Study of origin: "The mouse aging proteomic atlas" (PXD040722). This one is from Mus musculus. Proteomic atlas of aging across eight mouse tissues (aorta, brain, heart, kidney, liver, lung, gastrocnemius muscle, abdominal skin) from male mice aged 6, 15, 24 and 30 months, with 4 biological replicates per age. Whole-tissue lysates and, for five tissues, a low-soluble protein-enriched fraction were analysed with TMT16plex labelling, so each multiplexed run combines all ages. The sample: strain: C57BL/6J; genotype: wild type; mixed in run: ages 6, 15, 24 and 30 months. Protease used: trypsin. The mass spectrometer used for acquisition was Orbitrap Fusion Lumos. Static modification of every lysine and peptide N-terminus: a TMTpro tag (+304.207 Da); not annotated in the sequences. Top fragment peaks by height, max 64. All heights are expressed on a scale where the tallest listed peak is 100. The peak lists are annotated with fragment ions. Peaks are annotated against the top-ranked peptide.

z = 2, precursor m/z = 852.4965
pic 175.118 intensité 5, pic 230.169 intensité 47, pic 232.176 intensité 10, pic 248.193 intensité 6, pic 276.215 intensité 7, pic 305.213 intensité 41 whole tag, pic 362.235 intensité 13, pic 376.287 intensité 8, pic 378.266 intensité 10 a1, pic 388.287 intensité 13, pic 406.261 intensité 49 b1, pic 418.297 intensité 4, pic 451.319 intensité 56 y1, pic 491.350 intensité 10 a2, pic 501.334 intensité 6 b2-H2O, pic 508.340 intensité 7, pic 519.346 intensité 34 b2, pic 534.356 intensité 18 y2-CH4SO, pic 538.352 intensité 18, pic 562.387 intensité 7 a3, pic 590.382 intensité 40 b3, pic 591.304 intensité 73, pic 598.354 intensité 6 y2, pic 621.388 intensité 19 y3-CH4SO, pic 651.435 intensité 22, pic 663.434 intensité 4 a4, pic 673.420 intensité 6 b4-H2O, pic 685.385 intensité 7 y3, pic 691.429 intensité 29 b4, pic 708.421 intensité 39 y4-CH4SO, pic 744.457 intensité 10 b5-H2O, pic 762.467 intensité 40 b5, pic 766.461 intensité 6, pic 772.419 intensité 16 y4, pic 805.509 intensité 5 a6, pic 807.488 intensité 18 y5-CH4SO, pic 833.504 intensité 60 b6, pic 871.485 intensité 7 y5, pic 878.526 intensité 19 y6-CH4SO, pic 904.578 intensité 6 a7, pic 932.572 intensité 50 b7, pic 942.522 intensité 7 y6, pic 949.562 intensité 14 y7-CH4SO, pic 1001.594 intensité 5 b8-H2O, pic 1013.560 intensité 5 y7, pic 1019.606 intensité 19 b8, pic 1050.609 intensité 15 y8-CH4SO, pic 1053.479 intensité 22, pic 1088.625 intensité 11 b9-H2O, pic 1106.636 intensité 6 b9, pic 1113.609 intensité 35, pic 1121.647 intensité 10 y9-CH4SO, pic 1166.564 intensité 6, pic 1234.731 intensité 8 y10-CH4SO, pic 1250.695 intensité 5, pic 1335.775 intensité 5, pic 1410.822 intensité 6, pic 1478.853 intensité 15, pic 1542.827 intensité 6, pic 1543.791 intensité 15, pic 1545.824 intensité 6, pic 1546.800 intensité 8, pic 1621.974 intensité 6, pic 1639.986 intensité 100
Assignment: TLATAAVSSM[Oxidation]K (0.99)
Elemental formula: C61[13C]14H132N14[15N]4O23S; Mass error: -0.0 ppm; Intensity explained: 60%; Backbone bonds with an ion: 10 of 10; Organism: Mus musculus; Precursor neutral mass: 1702.978 Da